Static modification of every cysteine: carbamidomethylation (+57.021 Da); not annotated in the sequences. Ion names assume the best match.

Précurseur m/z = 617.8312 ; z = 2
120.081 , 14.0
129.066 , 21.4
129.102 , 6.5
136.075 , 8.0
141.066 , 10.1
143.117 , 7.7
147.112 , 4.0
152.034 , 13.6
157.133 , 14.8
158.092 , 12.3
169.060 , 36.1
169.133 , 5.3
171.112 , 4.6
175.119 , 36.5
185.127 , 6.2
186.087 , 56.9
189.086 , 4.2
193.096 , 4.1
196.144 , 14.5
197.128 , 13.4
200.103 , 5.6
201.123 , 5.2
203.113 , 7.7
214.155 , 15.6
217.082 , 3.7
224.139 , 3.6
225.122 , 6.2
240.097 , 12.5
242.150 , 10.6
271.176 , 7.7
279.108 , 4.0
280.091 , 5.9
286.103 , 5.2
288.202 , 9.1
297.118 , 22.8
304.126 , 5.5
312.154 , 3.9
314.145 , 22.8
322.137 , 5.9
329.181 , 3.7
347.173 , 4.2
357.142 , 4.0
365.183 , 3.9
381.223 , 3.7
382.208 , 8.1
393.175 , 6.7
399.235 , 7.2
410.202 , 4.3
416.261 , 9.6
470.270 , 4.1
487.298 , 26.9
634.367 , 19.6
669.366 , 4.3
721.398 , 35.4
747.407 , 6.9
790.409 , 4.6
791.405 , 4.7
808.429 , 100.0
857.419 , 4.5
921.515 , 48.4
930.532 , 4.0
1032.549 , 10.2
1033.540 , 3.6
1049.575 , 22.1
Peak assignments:
y1 +R: 175.119
y2 +L: 288.202
y3 +Q: 416.261
y4 +A: 487.298
y5 +F: 634.367
y6 +S: 721.398
y7 +S: 808.429
y8 +L: 921.515
y9 +Q: 1049.575
b2 +GQ: 186.087
b3 +Q: 314.145
y2-NH3: 271.176
y3-NH3: 399.235
y4-NH3: 470.270
y7-NH3: 791.405
y9-NH3: 1032.549
b2-NH3: 169.060
b3-NH3: 297.118
b4-NH3: 410.202
a2: 158.092
AQ internal: 200.103
LS internal: 201.123
QL-CO internal: 214.155
QL internal: 242.150
SSF-H2O internal: 304.126
SSF internal: 322.137
QLS internal: 329.181
FAQ internal: 347.173
SSFA internal: 393.175
immonium F: 120.081
Proposed peptides:
1. GQQLSSFAQLR (99%)
Mods: none
Calculated mass: 1233.6466 Da
Precursor mass error: +1.0 ppm
Share of listed intensity explained: 71%
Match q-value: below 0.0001
Protein match: Formate dehydrogenase-O, major subunit (fdoG, B4F0S4)
Location: 716-726
Measured neutral mass: 1233.648 Da

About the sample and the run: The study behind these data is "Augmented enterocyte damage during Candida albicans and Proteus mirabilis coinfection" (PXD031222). Species in the dataset: Candida albicans and Proteus mirabilis HI4320. Conditions of this sample: strain: HI4320; medium: KBM cell culture medium; treatment: none (unconditioned medium); time: 5 h. enzyme=trypsin. MS/MS acquired on Q Exactive HF.